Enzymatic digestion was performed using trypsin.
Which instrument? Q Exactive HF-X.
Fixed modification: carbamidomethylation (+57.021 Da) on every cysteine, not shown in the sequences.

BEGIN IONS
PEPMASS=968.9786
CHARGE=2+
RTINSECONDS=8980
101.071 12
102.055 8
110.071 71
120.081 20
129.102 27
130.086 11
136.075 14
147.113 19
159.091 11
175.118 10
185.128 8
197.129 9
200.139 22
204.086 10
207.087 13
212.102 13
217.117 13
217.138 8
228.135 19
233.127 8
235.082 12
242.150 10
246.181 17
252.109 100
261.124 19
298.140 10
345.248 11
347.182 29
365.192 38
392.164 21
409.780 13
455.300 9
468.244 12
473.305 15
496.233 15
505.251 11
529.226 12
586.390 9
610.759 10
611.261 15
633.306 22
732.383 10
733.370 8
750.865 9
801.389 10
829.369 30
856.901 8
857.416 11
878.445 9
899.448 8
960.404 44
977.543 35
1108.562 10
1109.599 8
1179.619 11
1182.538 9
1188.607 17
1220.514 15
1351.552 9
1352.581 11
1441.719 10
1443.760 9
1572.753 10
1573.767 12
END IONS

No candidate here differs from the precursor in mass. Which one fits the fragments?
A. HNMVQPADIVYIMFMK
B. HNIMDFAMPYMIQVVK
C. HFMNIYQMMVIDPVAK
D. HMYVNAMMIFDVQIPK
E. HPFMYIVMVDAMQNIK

Option B, HNIMDFAMPYMIQVVK.

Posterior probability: 99%
Peaks accounted for: immonium Q = 101.071, immonium H = 110.071, immonium F = 120.081, y1-H2O = 129.102, y1-NH3 = 130.086, immonium Y = 136.075, y1 = 147.113, int. NI-CO = 200.139, int. NI = 228.135, int. PY-CO = 233.127, b2-NH3 = 235.082, int. IQ = 242.150, y2 = 246.181, b2 = 252.109, int. PY = 261.124, y3 = 345.248, b3-H2O = 347.182, b3 = 365.192, int. MPY = 392.164, y4 = 473.305, b4 = 496.233, b9^2 = 529.226, y5 = 586.390, b10^2 = 610.759, b5 = 611.261, int. PYMIQ = 633.306, b7 = 829.369, b8 = 960.404, y8 = 977.543, y10 = 1179.619, b10 = 1220.514, b11 = 1351.552, y12 = 1441.719, y13 = 1572.753, y13+i = 1573.767